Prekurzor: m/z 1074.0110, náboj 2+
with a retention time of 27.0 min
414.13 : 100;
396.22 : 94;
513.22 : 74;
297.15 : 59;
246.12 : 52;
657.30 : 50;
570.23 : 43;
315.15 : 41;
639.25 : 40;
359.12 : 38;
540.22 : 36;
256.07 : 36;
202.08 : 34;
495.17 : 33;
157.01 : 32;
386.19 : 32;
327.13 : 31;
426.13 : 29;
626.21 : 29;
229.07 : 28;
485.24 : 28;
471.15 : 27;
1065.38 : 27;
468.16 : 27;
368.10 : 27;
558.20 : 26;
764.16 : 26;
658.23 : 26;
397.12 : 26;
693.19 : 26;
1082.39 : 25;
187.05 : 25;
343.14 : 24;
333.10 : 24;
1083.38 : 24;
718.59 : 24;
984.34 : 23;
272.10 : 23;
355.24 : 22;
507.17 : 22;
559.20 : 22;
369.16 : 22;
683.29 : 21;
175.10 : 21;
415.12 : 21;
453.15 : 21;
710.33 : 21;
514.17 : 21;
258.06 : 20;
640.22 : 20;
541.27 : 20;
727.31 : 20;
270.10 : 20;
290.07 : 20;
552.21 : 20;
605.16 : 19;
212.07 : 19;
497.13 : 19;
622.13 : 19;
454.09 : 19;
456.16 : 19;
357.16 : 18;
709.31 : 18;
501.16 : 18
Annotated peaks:
y2+ +NL	246.12
y3+ +S	333.10
y5+ +SS	507.17
y6+ +D	622.13
y7+ +A	693.19
y8+ +A	764.16
y11+ +AET	1065.38
b2+ +GV	157.01
b3+ +V	256.07
b4+ +S	343.14
b5+ +A	414.13
b6+ +V	513.22
b7+ +G	570.23
b8+ +S	657.30
b12+	1082.39
y2-NH3+	229.07
y6-NH3+	605.16
b5-H2O+	396.22
b6-H2O+	495.17
b7-H2O+	552.21
b8-H2O+	639.25
a5+	386.19
a6+	485.24
b5-H2O+ 13C	397.12
b5+ 13C	415.12
b6+ 13C	514.17
b8-H2O+ 13C	640.22
b8+ 13C	658.23
Putative IDs: {"GVVSAVGSPDNVAETAADSSSNL": 0.99}
Modifications: none
Calculated monoisotopic mass: 2146.0026 Da
Bonds covered: 14 of 22
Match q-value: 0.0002
Source protein: Telomere-associated protein RIF1 (Rif1, Q9XZ34)
Order not fixed by the main ion series: G1-V2, P9-V12, A13-T15, N22-L23

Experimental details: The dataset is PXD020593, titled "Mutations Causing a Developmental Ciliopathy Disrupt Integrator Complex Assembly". Species listed for the study: Drosophila melanogaster and Homo sapiens. Protease used: trypsin. For these measurements the instrument was Orbitrap Fusion. Fragments were measured at unit resolution, so match them within 0.5 m/z.